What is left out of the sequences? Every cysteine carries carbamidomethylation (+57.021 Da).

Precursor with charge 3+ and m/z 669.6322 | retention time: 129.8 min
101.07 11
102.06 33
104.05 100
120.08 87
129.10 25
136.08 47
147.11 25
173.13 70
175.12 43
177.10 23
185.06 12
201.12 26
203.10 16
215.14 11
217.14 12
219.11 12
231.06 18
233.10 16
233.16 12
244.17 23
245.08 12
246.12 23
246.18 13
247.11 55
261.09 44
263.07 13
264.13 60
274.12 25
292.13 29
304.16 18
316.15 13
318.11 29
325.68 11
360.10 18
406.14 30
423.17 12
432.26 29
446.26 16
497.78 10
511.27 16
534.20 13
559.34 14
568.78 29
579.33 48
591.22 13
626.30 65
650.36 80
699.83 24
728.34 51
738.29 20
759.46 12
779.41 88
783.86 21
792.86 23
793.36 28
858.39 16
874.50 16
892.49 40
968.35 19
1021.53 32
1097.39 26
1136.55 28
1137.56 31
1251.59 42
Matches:
1. QYMEGFN(deam)DELEAFKER - 99%
PTMs: deamidation on N7; Chemical formula: C88H127N21O31S; Calculated monoisotopic mass: 2005.8728 Da; Mass error: +1.0 ppm; Matched intensity: 77%; Source protein: Hsp90 co-chaperone Cdc37 (CDC37, Q16543); Residues: 247-262; Protein's organism: Homo sapiens; Precursor neutral mass: 2005.875 Da; Residues whose order the peaks leave open: Q1-Y2
Interpreted peaks: 101.07 is a1, 102.06 is imm(E), 104.05 is imm(M), 120.08 is imm(F), 136.08 is imm(Y), 175.12 is y1, 219.11 is AF internal, 231.06 is N(deam)D internal, 233.10 is ME-CO internal, 245.08 is DE internal, 261.09 is ME internal, 264.13 is a2, 274.12 is b2-H2O, 292.13 is b2, 304.16 is y2, 318.11 is MEG internal, 325.68 is y5(2+), 360.10 is N(deam)DE internal, 406.14 is b3-NH3, 423.17 is b3, 432.26 is y3, 511.27 is y8(2+), 534.20 is b4-H2O, 568.78 is y9(2+), 579.33 is y4, 591.22 is b5-H2O, 626.30 is y10(2+), 650.36 is y5, 699.83 is y11(2+), 728.34 is y12(2+), 738.29 is b6-H2O, 779.41 is y6, 783.86 is y13-H2O(2+), 792.86 is y13(2+), 793.36 is y13(2+)+i, 858.39 is y14(2+), 892.49 is y7, 968.35 is b8-H2O, 1021.53 is y8, 1097.39 is b9-H2O, 1136.55 is y9, 1137.56 is y9+i, 1251.59 is y10

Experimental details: The sample analysed here came from Homo sapiens. The peptides result from digestion with trypsin. Precursors were fragmented using HCD.